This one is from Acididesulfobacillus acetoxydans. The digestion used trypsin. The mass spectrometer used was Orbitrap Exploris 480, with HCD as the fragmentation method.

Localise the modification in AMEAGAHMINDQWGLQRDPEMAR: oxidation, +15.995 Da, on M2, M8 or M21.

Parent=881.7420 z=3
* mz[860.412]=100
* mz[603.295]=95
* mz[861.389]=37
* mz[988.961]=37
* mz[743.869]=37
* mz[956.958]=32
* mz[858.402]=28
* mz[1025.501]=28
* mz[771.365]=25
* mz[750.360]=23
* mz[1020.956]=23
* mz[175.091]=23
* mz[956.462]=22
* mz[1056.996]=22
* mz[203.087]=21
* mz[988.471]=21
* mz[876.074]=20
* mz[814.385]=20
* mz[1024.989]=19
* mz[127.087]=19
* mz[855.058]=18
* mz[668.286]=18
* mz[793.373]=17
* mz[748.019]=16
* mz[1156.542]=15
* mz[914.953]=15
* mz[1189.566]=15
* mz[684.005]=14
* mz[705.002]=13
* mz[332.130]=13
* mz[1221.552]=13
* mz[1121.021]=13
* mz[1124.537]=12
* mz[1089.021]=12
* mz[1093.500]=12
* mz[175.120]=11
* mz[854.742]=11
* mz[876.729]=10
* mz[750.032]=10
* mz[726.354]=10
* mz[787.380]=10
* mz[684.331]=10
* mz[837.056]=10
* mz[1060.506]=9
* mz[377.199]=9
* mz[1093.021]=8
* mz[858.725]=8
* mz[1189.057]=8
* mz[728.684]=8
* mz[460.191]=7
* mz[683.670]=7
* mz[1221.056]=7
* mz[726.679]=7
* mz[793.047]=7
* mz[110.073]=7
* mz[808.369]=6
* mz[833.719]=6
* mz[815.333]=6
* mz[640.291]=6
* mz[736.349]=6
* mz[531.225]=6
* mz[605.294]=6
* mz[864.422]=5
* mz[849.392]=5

Answer: M8 (AMEAGAHM[+15.9949]INDQWGLQRDPEMAR). What is seen for b2 at 203.087, y16^2 at 988.471 and y17^2 at 1056.996 fits M8 and does not fit M2. The fragment evidence, y5 at 603.295, y12^2 at 743.869 and y14^2 at 858.402, agrees with M8 but not with M21.

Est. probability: 0.99
Peak annotations:
- y1, 175.12
- y3, 377.20
- y5, 603.30
- y12^2, 743.87
- y14^2, 858.40
- y15^2, 914.95
- y16^2, 988.47
- y17^2, 1057.00
- y19^2, 1121.02
- y20^2, 1156.54
- y20^3, 771.37
- y21^2, 1221.06
- b2, 203.09
- b3, 332.13
- b5, 460.19
- b6, 531.23
- b7, 668.29
- b8, 815.33
- b18^2, 1020.96
- y14-H2O^2, 849.39
- y16-CH4SO^2, 956.46
- y17-CH4SO^2, 1024.99
- y19-CH4SO^2, 1089.02
- y20-CH4SO^2, 1124.54
- a2, 175.09
- a7, 640.29
- precursor-NH3^3, 876.07
- imm(H), 110.07
- y16-CH4SO^2 M+1, 956.96
- y21^2 M+1, 1221.55